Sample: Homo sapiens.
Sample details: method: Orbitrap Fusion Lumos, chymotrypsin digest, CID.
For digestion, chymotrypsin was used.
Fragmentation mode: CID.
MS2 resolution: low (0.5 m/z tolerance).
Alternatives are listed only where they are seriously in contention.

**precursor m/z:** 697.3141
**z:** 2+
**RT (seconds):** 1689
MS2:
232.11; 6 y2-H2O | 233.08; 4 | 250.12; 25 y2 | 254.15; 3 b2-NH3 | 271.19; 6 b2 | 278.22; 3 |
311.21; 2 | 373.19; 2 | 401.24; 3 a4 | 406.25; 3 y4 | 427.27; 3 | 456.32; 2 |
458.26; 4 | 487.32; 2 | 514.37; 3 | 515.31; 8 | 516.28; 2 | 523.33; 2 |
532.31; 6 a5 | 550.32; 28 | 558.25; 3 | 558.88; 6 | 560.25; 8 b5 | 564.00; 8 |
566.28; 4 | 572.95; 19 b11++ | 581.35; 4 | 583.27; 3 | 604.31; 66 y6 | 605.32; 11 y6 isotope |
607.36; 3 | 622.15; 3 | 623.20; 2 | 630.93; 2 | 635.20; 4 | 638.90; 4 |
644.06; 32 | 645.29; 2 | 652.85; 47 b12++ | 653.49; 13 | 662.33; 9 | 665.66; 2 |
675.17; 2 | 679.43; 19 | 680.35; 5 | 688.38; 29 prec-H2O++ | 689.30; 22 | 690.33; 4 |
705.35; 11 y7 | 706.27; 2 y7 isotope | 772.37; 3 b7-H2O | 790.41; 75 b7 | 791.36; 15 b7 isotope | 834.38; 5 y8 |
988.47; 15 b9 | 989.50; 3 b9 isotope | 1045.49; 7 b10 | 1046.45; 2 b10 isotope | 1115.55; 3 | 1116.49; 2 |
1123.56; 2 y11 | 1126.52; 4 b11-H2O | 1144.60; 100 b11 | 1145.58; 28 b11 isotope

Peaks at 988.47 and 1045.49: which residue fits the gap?
The gap is 57.02, which matches glycine (G), residue mass 57.02.

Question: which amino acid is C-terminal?
Residue: alanine (A).

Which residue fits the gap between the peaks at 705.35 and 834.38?
Gap 129.03: glutamate (E), residue mass 129.04.

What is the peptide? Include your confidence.
RNTGMETPTGVC(+57.02)A, probability 0.99

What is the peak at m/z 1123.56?
The ion observed at m/z 1123.56 is y11. It represents the last 11 residues (TGMETPTGVCA), charge 1+.